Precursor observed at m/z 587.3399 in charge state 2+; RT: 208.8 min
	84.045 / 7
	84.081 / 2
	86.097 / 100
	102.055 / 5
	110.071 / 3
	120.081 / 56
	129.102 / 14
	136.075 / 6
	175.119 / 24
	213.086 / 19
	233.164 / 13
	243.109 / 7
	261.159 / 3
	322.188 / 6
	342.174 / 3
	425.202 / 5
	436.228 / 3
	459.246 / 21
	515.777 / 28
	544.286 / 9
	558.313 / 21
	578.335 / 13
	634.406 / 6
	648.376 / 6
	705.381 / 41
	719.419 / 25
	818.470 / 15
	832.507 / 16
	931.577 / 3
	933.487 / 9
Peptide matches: {"QNVIALVFGGR": 0.99}
PTMs: none
Precursor error: -1.1 ppm
Matched intensity: 54%
Protein match: D-alanine--D-alanine ligase A (ddlA, Q88EV6)
Residues: 3-13
Protein's organism: Pseudomonas putida
Precursor neutral mass: 1172.665 Da
Explained peaks: 86.097 immonium L/I; 120.081 immonium F; 719.419 y7; 175.119 y1; 832.507 y8; 578.335 precursor-H2O++; 84.045 immonium Q-NH3; 243.109 b2; 648.376 y6; 931.577 y9; 342.174 b3; 436.228 y4

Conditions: Sample from Pseudomonas putida KT2440. Recorded for this sample: strain: PaW85 (KT2440 isogenic); material: whole cells; genotype: truA deletion; medium: M9 glucose + casamino acids; time: mid-log phase. The digesting enzyme was trypsin. The data come from LTQ Orbitrap XL.